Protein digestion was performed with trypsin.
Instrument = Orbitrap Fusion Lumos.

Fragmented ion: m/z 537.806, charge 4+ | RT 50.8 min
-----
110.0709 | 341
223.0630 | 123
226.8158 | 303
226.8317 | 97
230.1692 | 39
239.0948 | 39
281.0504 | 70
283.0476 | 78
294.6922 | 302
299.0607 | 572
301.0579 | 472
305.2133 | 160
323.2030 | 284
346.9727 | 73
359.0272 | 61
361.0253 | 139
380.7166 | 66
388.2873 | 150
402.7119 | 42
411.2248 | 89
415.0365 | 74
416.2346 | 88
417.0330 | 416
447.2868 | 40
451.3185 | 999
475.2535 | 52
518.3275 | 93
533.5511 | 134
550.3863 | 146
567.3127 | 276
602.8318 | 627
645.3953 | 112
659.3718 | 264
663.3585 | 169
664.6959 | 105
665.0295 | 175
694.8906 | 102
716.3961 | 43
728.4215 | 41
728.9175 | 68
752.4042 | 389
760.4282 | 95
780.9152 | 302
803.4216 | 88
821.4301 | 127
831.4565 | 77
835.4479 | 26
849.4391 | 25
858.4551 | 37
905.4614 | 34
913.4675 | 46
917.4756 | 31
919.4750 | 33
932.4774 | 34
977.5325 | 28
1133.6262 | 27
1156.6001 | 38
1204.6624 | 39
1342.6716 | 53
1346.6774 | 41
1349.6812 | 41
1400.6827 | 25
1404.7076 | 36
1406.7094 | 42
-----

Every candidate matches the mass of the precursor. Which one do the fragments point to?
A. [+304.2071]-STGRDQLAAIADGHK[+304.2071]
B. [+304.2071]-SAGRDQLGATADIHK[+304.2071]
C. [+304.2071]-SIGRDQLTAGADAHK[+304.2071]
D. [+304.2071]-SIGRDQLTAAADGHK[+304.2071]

A, sequence [+304.2071]-STGRDQLAAIADGHK[+304.2071]. In terms of matched b and y ions, the counts are 19 for A, 5 for B, 4 for C and 13 for D.

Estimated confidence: confident
Labelled peaks: 451.3185: y1, 294.6922: y2²⁺, 645.3953: y3, 323.2030: y3²⁺, 760.4282: y4, 380.7166: y4²⁺, 831.4565: y5, 416.2346: y5²⁺, 411.2248: b5²⁺, 475.2535: b6²⁺, 1133.6262: b8, 567.3127: b8²⁺, 1204.6624: b9, 602.8318: b9²⁺, 659.3718: b10²⁺, 694.8906: b11²⁺, 752.4042: b12²⁺, 780.9152: b13²⁺, 849.4391: b14²⁺, 803.4216: b5-H2O, 402.7119: b5-NH3²⁺, 932.4774: b6-NH3, 533.5511: precursor-NH3⁴⁺, 110.0709: H immonium, 305.2133: tag ion